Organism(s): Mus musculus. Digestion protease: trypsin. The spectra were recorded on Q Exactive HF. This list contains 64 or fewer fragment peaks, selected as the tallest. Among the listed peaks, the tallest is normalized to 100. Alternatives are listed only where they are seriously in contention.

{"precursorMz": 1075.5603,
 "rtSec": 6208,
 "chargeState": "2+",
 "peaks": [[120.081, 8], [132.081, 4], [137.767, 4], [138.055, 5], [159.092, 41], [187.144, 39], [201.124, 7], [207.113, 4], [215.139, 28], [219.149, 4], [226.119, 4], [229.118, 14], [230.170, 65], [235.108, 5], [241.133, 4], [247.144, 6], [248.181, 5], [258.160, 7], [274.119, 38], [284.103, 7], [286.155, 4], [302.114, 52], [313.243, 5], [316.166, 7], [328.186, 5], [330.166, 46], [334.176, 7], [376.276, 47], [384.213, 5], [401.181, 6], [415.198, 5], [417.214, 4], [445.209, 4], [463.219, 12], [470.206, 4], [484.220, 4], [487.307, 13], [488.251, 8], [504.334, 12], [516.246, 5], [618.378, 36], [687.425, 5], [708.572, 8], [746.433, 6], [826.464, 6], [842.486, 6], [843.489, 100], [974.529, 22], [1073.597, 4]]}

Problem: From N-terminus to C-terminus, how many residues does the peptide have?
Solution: Length: 16 residues.

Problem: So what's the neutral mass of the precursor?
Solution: Evaluating 2 × (m/z − 1.00728) gives 2149.106 Da.

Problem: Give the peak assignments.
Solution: 376.28 [y1 +K(tmt)], 504.33 [y2 +Q], 618.38 [y3 +N], 746.43 [y4 +Q], 843.49 [y5 +P], 974.53 [y6 +M], 1073.60 [y7 +V], 215.14 [b2 +TI], 330.17 [b3 +D], 516.25 [b4 +W], 487.31 [y2-NH3], 826.46 [y5-NH3], 187.14 [a2], 488.25 [a4], 201.12 [internal-ID-CO], 207.11 [internal-SF-CO], 219.15 [internal-FV-CO], 226.12 [internal-PQ], 229.12 [internal-ID], 235.11 [internal-SF], 247.14 [internal-FV], 258.16 [internal-WV-CO], 274.12 [internal-DW-CO], 286.16 [internal-WV], 302.11 [internal-DW], 316.17 [internal-VSF-H2O], 328.19 [internal-VEV], 334.18 [internal-VSF], 401.18 [internal-DWV], 415.20 [internal-IDW], 463.22 [internal-SFVE], 120.08 [F immonium], 159.09 [W immonium], 230.17 [cleaved tag]

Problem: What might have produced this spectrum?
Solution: TIDWVSFVEVMPQNQK(tmt) [very strong]

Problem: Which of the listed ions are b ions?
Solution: b2, b3 and b4.

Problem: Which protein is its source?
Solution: ATP synthase peripheral stalk subunit d, mitochondrial (Atp5pd, Q9DCX2), residues 10 to 25.

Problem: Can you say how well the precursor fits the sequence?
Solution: Calculation gives m/z 1075.5613, hence an error of -0.9 ppm.